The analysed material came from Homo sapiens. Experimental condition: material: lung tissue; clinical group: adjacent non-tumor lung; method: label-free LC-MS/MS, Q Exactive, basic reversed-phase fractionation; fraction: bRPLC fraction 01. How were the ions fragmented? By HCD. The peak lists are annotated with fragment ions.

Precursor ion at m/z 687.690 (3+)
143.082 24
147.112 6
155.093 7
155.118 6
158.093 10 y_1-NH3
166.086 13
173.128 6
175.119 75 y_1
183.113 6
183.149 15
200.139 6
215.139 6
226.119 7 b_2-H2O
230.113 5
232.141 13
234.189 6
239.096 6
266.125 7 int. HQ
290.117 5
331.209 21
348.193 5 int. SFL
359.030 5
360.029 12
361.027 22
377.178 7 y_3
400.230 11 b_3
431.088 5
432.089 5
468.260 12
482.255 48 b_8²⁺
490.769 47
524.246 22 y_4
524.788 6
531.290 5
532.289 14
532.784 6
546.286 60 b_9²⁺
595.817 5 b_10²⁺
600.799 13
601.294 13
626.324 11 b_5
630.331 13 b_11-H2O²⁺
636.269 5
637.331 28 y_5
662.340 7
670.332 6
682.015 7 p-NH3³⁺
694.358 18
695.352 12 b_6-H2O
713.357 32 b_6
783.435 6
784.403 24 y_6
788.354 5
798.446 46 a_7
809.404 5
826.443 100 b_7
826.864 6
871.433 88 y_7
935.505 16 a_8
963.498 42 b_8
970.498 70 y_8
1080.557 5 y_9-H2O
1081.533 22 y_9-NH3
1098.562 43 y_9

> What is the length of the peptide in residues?
17 residues in total.

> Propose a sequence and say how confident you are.
[Carbamyl]-SLRPESLHQVSFLFSDR
Confidence in the match: 0.99
Competing matches: none

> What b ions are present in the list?
b3, b5, b6, b7, b8, b9 and b10.

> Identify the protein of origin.
Catalase (CAT, P04040), residues 187 to 203.

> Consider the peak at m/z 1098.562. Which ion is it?
At m/z 1098.562 the ion is y_9, which denotes the last 9 residues (QVSFLFSDR), charge 1+.